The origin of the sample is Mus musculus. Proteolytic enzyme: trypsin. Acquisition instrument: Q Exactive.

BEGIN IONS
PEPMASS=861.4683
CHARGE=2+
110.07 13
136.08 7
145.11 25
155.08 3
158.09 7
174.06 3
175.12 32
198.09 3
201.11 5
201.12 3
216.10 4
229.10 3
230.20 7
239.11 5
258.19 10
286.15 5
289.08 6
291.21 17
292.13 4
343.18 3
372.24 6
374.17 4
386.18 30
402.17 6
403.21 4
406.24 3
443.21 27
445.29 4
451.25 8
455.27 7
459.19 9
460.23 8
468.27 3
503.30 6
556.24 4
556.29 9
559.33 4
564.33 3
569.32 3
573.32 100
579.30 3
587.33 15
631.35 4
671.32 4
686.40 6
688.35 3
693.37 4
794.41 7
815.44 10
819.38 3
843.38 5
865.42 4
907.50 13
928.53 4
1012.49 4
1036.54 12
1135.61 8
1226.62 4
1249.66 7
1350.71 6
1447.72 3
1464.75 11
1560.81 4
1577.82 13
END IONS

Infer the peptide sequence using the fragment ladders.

Converting the precursor at m/z 861.4683 (2+) to neutral mass gives 1720.922 Da.

The y series goes from the C-terminus, and its starting value is water plus a proton (19.018):
y1 175.12: +156.10 = R
y? 503.30: +328.18 = unidentified residues
y? 631.35: +128.05 = Q
y? 794.41: +163.06 = Y
y? 907.50: +113.09 = L/I
y? 1036.54: +129.04 = E
y? 1135.61: +99.07 = V
y? 1249.66: +114.05 = N
y? 1350.71: +101.05 = T
y? 1464.75: +114.04 = N
Subtracting the last y ion from MH+: 257.18 = L/I with the terminal +144.10

Start at 1.007 (a proton) and follow the b series from the N-terminus:
b1 258.19: +257.18 = L/I with the terminal +144.10
b2 372.24: +114.05 = N
b4 587.33: +215.09 = possibly N + T, or Q + S (order not shown)
b5 686.40: +99.07 = V
b6 815.44: +129.04 = E
b7 928.53: +113.09 = L/I

These singly charged ions give only part of the sequence: [+144.1021]-LNTNVELYQ(328.18 Da)R. Any L could be I.

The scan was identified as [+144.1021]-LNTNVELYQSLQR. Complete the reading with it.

The gap of 328.18 is SLQ, calculated 328.175.
Its calculated mass is 1720.923 Da, and the precursor gives 1720.922.

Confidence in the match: 99%
Assigned peaks: 136.08 is imm. Y, 145.11 is tag ion, 158.09 is y1-NH3, 175.12 is y1, 230.20 is a1, 258.19 is b1, 286.15 is y2-NH3, 372.24 is b2, 445.29 is a3, 455.27 is b3-H2O, 503.30 is y4, 559.33 is a4, 569.32 is b4-H2O, 587.33 is b4, 631.35 is y5, 686.40 is b5, 794.41 is y6, 815.44 is b6, 907.50 is y7, 928.53 is b7, 1036.54 is y8, 1135.61 is y9, 1249.66 is y10, 1350.71 is y11, 1447.72 is y12-NH3, 1464.75 is y12